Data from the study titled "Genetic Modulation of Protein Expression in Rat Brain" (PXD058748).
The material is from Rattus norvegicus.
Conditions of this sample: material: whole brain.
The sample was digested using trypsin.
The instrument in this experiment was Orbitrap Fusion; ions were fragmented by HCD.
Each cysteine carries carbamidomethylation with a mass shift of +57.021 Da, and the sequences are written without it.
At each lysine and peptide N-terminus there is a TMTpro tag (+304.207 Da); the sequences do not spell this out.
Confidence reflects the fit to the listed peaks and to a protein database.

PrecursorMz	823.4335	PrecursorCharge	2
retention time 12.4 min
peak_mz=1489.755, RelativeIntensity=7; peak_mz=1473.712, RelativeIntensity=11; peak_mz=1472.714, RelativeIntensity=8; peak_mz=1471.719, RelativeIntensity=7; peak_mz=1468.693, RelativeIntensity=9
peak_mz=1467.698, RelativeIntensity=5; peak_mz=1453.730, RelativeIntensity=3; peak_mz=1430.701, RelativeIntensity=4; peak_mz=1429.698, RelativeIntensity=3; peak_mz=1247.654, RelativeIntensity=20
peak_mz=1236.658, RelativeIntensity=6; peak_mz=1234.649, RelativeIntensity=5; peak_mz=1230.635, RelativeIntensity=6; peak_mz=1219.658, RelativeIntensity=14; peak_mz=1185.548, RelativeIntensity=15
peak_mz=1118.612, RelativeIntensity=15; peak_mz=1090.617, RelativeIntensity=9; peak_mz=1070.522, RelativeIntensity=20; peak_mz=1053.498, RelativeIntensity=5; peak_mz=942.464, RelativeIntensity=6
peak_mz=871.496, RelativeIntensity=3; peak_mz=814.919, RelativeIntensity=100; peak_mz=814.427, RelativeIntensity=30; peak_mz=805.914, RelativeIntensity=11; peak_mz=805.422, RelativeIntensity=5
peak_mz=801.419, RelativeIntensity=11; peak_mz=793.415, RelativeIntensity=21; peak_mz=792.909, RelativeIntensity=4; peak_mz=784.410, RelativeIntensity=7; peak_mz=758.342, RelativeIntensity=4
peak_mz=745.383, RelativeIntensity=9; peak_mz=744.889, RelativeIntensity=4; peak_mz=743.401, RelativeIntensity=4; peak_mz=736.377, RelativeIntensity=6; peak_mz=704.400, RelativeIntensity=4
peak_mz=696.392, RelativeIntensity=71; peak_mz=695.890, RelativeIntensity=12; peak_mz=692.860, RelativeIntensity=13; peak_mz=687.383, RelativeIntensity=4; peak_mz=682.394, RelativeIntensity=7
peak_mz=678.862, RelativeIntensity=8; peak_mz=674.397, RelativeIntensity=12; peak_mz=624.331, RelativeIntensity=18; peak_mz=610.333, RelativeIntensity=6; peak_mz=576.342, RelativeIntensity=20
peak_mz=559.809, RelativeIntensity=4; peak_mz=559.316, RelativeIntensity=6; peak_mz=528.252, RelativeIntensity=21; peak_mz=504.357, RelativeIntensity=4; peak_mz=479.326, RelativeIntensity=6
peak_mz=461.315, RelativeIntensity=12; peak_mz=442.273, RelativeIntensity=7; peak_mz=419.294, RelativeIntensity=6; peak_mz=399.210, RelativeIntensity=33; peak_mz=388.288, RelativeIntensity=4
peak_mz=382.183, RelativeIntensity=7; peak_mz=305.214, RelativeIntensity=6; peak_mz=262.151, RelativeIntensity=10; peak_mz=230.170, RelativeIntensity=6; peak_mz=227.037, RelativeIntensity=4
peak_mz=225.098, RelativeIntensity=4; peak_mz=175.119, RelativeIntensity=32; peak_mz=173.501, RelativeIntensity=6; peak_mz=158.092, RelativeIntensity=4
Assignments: 175.119: y1, 262.151: y2, 399.210: y3, 528.252: y4, 758.342: y6, 942.464: y8, 1070.522: y9, 1185.548: y10, 461.315: b1, 576.342: b2, 704.400: b3, 1118.612: b7, 559.809: b7^2, 1247.654: b8, 624.331: b8^2, 692.860: b9^2, 736.377: b10^2, 158.092: y1-17, 382.183: y3-17, 1053.498: y9-17, 559.316: b2-17, 871.496: b5-17, 1230.635: b8-17, 1453.730: b10-18, 1090.617: a7, 1219.658: a8, 814.427: p-18^2, 814.919: p-17^2, 225.098: int HS, 305.214: tag ion
Interpretation: RDQALTEEHSR
Confidence: 99%
Formula: C61[13C]7H113N21[15N]2O24 | Matched intensity: 60% | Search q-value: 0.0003 | Taxon: Rattus norvegicus